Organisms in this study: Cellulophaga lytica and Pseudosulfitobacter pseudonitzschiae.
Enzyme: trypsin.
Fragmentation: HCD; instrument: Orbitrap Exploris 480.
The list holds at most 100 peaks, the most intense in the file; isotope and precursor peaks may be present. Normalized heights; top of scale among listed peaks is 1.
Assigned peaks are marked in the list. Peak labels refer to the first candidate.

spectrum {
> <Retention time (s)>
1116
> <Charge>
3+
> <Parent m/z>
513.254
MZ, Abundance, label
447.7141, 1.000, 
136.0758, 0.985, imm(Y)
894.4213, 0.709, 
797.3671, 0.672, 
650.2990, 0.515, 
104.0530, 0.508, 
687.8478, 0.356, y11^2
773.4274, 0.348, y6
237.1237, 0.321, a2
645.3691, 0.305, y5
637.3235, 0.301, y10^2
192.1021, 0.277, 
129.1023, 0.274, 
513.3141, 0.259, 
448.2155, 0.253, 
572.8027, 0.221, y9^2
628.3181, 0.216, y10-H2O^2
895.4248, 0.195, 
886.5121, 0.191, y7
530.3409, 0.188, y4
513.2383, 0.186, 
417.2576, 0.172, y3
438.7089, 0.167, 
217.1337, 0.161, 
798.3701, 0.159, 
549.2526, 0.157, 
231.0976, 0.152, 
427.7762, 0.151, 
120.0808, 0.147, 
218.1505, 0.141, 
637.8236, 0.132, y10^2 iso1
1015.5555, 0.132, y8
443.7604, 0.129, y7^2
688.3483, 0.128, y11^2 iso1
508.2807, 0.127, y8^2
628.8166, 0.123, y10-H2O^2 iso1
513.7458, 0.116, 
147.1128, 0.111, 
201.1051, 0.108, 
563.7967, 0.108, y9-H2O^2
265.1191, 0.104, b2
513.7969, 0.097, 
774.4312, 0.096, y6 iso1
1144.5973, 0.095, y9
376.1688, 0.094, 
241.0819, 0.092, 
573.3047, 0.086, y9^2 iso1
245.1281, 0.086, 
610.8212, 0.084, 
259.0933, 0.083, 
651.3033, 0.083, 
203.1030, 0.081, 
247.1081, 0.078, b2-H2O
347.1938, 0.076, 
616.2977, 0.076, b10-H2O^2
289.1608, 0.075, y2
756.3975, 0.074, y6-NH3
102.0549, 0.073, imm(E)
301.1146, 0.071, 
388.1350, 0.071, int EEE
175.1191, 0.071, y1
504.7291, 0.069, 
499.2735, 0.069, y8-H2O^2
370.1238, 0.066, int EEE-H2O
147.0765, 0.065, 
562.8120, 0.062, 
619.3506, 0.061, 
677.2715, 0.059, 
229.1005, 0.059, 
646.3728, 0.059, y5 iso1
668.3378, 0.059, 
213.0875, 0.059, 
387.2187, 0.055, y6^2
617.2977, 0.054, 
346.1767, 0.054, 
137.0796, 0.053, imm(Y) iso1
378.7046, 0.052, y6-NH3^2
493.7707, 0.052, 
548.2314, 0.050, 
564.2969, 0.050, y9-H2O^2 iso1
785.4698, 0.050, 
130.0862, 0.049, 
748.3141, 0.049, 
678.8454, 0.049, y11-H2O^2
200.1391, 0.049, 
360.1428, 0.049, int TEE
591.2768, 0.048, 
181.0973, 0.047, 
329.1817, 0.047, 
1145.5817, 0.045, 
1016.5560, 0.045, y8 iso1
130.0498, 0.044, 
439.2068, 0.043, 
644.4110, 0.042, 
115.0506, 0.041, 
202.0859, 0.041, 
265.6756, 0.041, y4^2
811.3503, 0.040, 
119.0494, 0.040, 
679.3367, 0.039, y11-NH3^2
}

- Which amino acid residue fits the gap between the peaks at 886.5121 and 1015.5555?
  The gap comes to 129.0434. The residue that fits is glutamate (E), residue mass 129.0426.

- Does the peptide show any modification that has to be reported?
  No, none.

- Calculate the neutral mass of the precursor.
  Result 1536.740 Da; calc: (m/z − 1.00728) × 3.

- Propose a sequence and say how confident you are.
  YTEEELQDIKNR, 0.99
Probably mixed in: MPFTSDEAK, charge 2, m/z 513.24; its peaks: 147.1128 [y1], 218.1505 [y2], 229.1005 [b2], 347.1938 [y3], 376.1688 [b3], 549.2526 [y5], 650.2990 [y6], 797.3671 [y7], 894.4213 [y8]